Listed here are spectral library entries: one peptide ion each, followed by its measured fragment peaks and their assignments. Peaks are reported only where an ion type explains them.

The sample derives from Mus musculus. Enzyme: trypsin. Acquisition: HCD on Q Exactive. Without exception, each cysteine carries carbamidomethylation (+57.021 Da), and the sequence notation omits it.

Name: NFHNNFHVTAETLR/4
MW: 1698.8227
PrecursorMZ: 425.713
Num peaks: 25
120.081 26 imm F
175.119 64 y1
195.129 9 y3 2+
234.124 14 a2
288.203 53 y2
389.251 100 y3
399.177 10 b3
456.199 32 b7 2+
500.283 55 y4-H2O
505.734 12 b8 2+
518.294 22 y4
547.251 23 b9-H2O 2+
547.751 26 b9-H2O 2+ isotope
556.259 16 b9 2+
571.317 12 y5-H2O
582.770 10 b10-H2O 2+
589.333 11 y5
672.369 22 y6-H2O
690.378 30 y6
757.308 3 b6-NH3
771.438 9 y7-H2O
774.332 19 b6
789.442 11 y7
911.390 4 b7
912.393 4 b7 isotope
Confidence in the match: 0.99